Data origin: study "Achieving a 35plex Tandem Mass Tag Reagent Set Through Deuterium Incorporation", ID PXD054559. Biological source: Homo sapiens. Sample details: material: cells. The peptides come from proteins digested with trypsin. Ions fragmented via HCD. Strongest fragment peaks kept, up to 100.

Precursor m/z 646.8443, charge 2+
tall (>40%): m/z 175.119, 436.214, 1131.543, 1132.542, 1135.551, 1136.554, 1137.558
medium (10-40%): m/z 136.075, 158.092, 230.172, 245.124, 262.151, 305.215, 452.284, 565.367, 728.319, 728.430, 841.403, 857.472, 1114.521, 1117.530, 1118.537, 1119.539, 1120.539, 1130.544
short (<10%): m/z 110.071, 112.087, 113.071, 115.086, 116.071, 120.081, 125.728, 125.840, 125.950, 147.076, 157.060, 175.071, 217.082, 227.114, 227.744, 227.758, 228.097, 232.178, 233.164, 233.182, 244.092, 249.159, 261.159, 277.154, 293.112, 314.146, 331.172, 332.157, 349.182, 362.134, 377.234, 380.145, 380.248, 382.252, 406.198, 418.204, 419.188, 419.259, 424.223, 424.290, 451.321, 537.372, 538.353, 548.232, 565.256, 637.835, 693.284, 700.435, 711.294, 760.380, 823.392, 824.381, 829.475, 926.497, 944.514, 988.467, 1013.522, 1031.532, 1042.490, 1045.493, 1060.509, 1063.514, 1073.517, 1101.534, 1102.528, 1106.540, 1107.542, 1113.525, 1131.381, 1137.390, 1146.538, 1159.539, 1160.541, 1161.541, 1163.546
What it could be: {"[TMTpro]-FLYESSSR": "firm"}
Calculated monoisotopic mass: 1291.6733 Da
Precursor mass error: +0.6 ppm
Explained intensity: 36%
Protein's organism: Homo sapiens
Stretches of unproven order: none
Fragment assignments:
* 112.087 = immonium R-NH3
* 120.081 = immonium F
* 136.075 = immonium Y
* 158.092 = y1-NH3
* 175.119 = y1
* 245.124 = y2-NH3
* 262.151 = y2
* 305.215 = intact tag
* 331.172 = y3-H2O
* 332.157 = y3-NH3
* 349.182 = y3
* 362.134 = int YES-H2O
* 380.145 = int YES
* 406.198 = int LYE
* 418.204 = y4-H2O
* 419.188 = y4-NH3
* 424.290 = a1
* 436.214 = y4
* 452.284 = b1
* 537.372 = a2
* 548.232 = y5-NH3
* 565.256 = y5
* 565.367 = b2
* 637.835 = precursor-H2O^2
* 700.435 = a3
* 711.294 = y6-NH3
* 728.319 = y6
* 728.430 = b3
* 823.392 = y7-H2O
* 824.381 = y7-NH3
* 829.475 = a4
* 841.403 = y7
* 857.472 = b4
* 926.497 = b5-H2O
* 1013.522 = b6-H2O
* 1031.532 = b6